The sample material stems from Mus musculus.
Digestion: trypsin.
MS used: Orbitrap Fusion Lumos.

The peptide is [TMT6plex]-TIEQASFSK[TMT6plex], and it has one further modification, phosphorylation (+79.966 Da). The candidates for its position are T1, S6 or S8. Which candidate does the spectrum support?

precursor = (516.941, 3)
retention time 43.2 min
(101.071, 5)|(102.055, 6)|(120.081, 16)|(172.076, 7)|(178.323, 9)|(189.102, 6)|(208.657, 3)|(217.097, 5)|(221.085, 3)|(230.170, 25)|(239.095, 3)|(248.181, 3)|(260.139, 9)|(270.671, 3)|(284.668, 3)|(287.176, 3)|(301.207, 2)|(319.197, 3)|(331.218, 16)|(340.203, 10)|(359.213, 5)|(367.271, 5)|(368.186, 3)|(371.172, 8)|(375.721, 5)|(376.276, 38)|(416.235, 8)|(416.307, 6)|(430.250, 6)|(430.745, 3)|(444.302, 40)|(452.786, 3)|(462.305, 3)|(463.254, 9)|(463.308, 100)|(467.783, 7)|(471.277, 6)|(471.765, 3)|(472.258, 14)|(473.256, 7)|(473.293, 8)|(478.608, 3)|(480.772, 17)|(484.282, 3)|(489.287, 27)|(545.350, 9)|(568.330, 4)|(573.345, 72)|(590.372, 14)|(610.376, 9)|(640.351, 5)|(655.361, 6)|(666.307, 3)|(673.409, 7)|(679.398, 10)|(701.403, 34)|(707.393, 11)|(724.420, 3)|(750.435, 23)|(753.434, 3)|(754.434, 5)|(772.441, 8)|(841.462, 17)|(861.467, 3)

Evidence: y2 at 463.308 and y3 at 610.376. Fits S6. Does not fit S8. There is a fit between b2 at 444.302, b3 at 573.345 and b4 at 701.403 and S6, and none between b2 at 444.302, b3 at 573.345 and b4 at 701.403 and T1. Site assignment: S6 ([TMT6plex]-TIEQAS[Phospho]FSK[TMT6plex]).

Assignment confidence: confident, 99%
Fragment annotation:
m/z 376.28: y1
m/z 463.31: y2
m/z 610.38: y3
m/z 331.22: b1
m/z 444.30: b2
m/z 573.35: b3
m/z 701.40: b4
m/z 772.44: b5
m/z 679.40: y4-H3PO4
m/z 340.20: y4-H3PO4++
m/z 750.44: y5-H3PO4
m/z 375.72: y5-H3PO4++
m/z 754.43: b5-H2O
m/z 841.46: b6-H3PO4
m/z 416.31: a2
m/z 545.35: a3
m/z 673.41: a4
m/z 484.28: precursor-H3PO4+++
m/z 101.07: imm(Q)
m/z 102.06: imm(E)
m/z 120.08: imm(F)
m/z 230.17: cleaved tag